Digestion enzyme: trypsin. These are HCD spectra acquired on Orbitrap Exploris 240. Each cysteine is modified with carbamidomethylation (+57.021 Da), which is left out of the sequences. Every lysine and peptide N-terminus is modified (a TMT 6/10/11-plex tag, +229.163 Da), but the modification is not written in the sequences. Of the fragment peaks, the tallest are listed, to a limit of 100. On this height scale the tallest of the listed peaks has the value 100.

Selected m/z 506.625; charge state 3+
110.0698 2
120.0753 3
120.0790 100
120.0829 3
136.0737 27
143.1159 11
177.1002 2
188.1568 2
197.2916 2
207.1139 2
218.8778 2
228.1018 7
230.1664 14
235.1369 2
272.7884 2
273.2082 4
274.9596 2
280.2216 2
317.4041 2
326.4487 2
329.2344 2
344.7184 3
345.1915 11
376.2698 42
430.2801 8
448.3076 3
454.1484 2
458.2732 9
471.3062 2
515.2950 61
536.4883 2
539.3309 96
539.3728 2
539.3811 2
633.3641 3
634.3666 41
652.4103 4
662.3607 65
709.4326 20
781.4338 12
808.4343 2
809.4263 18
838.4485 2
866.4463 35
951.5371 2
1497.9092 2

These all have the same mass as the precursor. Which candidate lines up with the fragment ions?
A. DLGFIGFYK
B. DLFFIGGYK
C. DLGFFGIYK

Choose C, DLGFFGIYK.

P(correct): 99%
Marked peaks:
376.2698	y1
539.3309	y2
652.4103	y3
709.4326	y4
345.1915	b1
458.2732	b2
515.2950	b3
662.3607	b4
809.4263	b5
866.4463	b6
430.2801	a2
634.3666	a4
781.4338	a5
838.4485	a6
120.0790	imm F
136.0737	imm Y
230.1664	whole tag